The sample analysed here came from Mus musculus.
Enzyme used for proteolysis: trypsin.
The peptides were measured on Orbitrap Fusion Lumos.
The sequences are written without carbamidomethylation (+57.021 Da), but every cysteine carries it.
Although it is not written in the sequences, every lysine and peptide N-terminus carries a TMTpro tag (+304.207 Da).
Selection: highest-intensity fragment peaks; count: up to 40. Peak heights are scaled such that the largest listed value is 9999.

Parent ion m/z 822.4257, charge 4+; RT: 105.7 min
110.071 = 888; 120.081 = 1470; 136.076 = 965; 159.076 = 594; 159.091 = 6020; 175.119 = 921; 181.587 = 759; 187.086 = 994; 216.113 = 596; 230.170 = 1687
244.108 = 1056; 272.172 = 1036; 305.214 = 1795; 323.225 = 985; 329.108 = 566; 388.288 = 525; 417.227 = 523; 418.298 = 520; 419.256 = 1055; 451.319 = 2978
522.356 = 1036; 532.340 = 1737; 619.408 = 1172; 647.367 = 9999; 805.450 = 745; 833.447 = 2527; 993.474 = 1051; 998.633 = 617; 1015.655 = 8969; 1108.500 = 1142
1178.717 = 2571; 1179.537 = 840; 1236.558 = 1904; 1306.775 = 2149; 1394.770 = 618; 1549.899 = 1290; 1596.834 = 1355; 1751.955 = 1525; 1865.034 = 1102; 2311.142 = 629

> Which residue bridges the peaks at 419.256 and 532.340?
Difference 113.084, in line with leucine or isoleucine (L/I) (residue mass 113.084).

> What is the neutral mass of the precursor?
In daltons, 3285.674, from (m/z − 1.00728) × 4.

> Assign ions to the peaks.
175.119 = y1 | 272.172 = y2 | 1015.655 = y6 | 1178.717 = y7 | 1306.775 = y8 | 1549.899 = y11 | 1751.955 = y13 | 1865.034 = y14 | 419.256 = b2 | 532.340 = b3 | 647.367 = b4 | 833.447 = b5 | 993.474 = b6 | 1108.500 = b7 | 1179.537 = b8 | 1236.558 = b9 | 998.633 = y6-NH3 | 805.450 = a5 | 216.113 = int. GW-CO | 244.108 = int. GW | 136.076 = imm. Y | 159.091 = imm. W | 305.214 = whole tag

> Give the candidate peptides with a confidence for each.
GGLDWCN[Deamidated]AGWLSDGSVQYPITKPR (almost certain)